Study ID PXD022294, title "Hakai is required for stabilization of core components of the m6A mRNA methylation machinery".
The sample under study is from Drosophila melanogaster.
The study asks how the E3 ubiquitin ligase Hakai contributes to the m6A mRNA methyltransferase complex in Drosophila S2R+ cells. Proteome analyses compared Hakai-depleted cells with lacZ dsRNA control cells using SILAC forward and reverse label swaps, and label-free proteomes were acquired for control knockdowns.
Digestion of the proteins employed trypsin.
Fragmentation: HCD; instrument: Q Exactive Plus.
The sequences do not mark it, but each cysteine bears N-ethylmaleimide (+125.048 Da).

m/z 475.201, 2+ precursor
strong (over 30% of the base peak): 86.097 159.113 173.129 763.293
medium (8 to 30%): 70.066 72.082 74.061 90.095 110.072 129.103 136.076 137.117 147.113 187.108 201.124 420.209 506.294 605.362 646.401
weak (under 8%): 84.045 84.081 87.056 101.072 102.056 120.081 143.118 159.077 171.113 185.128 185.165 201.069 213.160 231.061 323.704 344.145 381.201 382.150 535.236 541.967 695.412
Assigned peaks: imm. V at 72.082, imm. T at 74.061, imm. K-NH3 at 84.081, y1-H2O+ at 129.103, y1+ at 147.113, a2+ at 159.113, b2+ at 187.108, y6++ at 382.150, y4+ at 420.209, y5+ at 535.236, y6+ at 763.293
Peptide candidates: {"SVCDGTDK": 0.98}
Mods: only the fixed ones
Elemental formula: C37H60N10O17S
Theoretical neutral mass: 948.3859 Da
Bonds covered: 4 of 7